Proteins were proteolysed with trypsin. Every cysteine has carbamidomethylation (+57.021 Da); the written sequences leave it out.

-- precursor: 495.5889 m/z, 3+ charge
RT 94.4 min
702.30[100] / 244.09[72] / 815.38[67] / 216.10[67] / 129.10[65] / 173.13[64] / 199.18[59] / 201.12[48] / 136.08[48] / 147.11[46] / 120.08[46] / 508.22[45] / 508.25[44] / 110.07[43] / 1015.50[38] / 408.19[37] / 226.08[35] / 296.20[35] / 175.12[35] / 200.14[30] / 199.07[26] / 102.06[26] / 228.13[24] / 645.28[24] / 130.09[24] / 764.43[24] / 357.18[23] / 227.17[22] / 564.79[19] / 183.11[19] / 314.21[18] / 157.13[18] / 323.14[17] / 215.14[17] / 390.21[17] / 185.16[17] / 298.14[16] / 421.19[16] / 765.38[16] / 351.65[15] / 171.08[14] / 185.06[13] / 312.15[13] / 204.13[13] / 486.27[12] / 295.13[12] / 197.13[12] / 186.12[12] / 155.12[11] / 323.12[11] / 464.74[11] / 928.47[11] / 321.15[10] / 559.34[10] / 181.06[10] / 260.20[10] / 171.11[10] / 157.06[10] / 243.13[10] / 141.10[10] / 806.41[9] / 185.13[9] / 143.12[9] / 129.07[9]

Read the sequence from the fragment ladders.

The neutral mass is 1483.745 Da for the 3+ precursor at m/z 495.5889.

y series read C-terminus first; origin at water plus a proton (19.018):
y1 147.11: +128.09 = K
y2 204.13: +57.02 = G
y4 421.19: +217.06 = a gap that could be C(+57.02) + G
y5 508.22: +87.03 = S
y6 645.28: +137.06 = H
y7 702.30: +57.02 = G
y8 815.38: +113.08 = L/I
y9 928.47: +113.09 = L/I
y10 1015.50: +87.03 = S
Gap between the last y ion and the whole peptide (MH+): 469.25 = a gap, left open

b series, reading in from the N-terminus, initial value a proton (1.007):
b2 244.09: +243.08 = a gap that could be D + Q, or E + N, or G + W
b3 357.18: +113.09 = L/I

b 357.18 plus y 1015.50 differs from the neutral mass plus two protons by 113.08 = L/I

Combined: [gap 243.08]LLSLLGHS[gap 217.06]GK. These steps give only the mass of each gap. Read L as L or I.

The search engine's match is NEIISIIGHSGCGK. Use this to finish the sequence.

NE weighs 243.086, for the gap of 243.08.
GC(+57.02) weighs 217.052, for the gap of 217.06.
Whole peptide: calculated 1483.745 Da, measured 1483.745.

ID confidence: 0.99
Peak annotations: 147.11: y1, 204.13: y2, 421.19: y4, 508.22: y5, 645.28: y6, 323.14: y6^2, 702.30: y7, 351.65: y7^2, 815.38: y8, 408.19: y8^2, 928.47: y9, 464.74: y9^2, 1015.50: y10, 508.25: y10^2, 564.79: y11^2, 244.09: b2, 357.18: b3, 129.10: y1-H2O, 130.09: y1-NH3, 186.12: y2-H2O, 226.08: b2-H2O, 216.10: a2, 143.12: int. IG-CO, 171.11: int. IG, 173.13: int. IS-CO, 183.11: int. IS-H2O, 199.18: int. II-CO, 201.12: int. IS, 215.14: int. EI-CO, 227.17: int. II, 243.13: int. EI, 296.20: int. IIS-H2O, 314.21: int. IIS, 102.06: imm E, 110.07: imm H